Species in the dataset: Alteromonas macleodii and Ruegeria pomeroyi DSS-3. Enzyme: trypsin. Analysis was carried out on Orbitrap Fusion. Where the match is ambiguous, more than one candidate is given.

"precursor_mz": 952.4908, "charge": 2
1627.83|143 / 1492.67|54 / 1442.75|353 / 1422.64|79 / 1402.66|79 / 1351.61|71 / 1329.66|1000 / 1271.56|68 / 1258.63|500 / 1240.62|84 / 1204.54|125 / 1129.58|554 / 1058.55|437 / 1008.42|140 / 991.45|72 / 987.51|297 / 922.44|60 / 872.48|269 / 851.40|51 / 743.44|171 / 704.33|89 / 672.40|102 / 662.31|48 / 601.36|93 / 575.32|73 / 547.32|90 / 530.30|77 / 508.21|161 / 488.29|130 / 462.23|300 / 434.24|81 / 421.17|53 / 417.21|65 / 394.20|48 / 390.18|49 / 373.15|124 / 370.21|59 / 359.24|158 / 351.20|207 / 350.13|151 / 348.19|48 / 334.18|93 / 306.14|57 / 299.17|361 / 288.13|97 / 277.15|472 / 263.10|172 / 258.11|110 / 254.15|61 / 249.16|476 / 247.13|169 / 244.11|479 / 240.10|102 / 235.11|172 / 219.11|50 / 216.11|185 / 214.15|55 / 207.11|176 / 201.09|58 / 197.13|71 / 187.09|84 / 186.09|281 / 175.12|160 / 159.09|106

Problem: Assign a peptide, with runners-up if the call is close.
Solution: {"YLGQIAEAADEAAIEAIR": "99%"}

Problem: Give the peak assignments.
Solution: 175.12 = y1; 359.24 = y3; 488.29 = y4; 601.36 = y5; 672.40 = y6; 743.44 = y7; 872.48 = y8; 987.51 = y9; 1058.55 = y10; 1129.58 = y11; 1258.63 = y12; 1329.66 = y13; 1442.75 = y14; 1627.83 = y16; 277.15 = b2; 334.18 = b3; 462.23 = b4; 575.32 = b5; 1240.62 = y12-H2O; 249.16 = a2; 434.24 = a4; 547.32 = a5; 186.09 = internal GQ; 201.09 = internal AE; 258.11 = internal AAD; 299.17 = internal LGQ; 370.21 = internal GQIA
Probable second peptide in the scan: GWEQPSDHAPVFASFDL, 2+, precursor 951.93. Ions: 244.11 = b2; 247.13 = y2; 373.15 = b3; 394.20 = y3; 1008.42 = b9; 1204.54 = b11; 1351.61 = b12; 1402.66 = y13; 1422.64 = b13